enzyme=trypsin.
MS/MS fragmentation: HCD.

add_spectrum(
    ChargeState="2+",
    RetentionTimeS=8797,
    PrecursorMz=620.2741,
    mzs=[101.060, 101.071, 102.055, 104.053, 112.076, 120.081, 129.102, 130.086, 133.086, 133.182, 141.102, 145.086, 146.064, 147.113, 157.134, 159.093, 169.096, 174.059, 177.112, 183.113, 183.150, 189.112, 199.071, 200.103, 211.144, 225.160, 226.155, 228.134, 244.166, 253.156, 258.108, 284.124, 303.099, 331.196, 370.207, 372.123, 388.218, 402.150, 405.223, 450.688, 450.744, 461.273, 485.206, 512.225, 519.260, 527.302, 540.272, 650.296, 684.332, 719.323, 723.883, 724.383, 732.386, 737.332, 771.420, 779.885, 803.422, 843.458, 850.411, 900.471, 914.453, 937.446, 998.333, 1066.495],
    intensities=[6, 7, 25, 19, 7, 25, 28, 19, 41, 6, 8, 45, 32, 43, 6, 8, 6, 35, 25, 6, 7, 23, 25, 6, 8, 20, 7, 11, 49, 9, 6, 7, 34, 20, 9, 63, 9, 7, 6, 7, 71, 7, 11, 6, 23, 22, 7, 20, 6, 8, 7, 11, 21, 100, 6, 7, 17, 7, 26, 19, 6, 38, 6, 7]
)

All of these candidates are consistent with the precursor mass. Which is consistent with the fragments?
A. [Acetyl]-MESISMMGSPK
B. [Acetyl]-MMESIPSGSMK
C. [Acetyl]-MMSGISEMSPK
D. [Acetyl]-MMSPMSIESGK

[Acetyl]-MESISMMGSPK, option A.

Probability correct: 99%
Peaks accounted for: [(102.055, "immonium E"), (104.053, "immonium M"), (129.102, "y(1)-H2O+"), (130.086, "y(1)-NH3+"), (146.064, "a(1)+"), (147.113, "y(1)+"), (174.059, "b(1)+"), (226.155, "y(2)-H2O+"), (244.166, "y(2)+"), (303.099, "b(2)+"), (331.196, "y(3)+"), (370.207, "y(4)-H2O+"), (372.123, "b(3)-H2O+"), (388.218, "y(4)+"), (485.206, "b(4)-H2O+"), (519.260, "y(5)+"), (650.296, "y(6)+"), (719.323, "y(7)-H2O+"), (737.332, "y(7)+"), (850.411, "y(8)+"), (937.446, "y(9)+"), (1066.495, "y(10)+")]